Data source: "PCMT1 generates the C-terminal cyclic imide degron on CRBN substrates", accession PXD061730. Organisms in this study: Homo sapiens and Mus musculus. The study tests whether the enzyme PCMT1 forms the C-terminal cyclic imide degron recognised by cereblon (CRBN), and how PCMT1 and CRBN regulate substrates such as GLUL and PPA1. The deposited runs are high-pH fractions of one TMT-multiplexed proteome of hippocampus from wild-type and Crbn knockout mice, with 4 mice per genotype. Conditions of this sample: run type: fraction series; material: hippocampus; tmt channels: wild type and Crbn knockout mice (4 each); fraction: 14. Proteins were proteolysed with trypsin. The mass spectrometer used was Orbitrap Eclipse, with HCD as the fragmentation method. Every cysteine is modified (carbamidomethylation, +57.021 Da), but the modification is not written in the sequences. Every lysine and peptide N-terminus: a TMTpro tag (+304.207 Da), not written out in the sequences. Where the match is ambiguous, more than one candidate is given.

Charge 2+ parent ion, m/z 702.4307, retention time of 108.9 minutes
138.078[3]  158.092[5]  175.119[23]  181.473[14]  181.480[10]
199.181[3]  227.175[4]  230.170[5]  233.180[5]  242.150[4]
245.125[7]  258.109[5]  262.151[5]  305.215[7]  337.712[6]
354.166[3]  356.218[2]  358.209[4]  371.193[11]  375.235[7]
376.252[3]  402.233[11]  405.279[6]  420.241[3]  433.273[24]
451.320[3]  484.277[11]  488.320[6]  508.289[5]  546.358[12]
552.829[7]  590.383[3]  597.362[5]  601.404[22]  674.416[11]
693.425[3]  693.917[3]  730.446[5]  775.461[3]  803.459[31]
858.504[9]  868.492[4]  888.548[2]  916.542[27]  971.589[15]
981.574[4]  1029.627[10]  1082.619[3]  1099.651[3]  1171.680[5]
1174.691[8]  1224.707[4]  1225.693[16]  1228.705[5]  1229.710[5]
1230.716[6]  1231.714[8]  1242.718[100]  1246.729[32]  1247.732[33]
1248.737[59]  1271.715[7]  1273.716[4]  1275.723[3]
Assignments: 803.459 -> b4 | 916.542 -> b5 | 433.273 -> b1 | 175.119 -> y1 | 601.404 -> y5 | 971.589 -> y8 | 546.358 -> b2 | 674.416 -> b3 | 371.193 -> int. IQE | 484.277 -> int. IQEL | 1029.627 -> b6 | 858.504 -> y7 | 375.235 -> y3 | 305.215 -> tag ion | 245.125 -> y2-NH3 | 488.320 -> y4 | 405.279 -> a1 | 262.151 -> y2 | 730.446 -> y6 | 158.092 -> y1-NH3 | 358.209 -> y3-NH3 | 693.917 -> p-NH3 2+ | 775.461 -> a4 | 693.425 -> p-H2O 2+ | 888.548 -> a5 | 356.218 -> int. ELI
Candidate: QIQELIISR 99%
Elemental formula: C56[13C]7H111N15[15N]2O18; Explained intensity: 40%; Bonds covered: 8 of 8; Observed mass: 1402.847 Da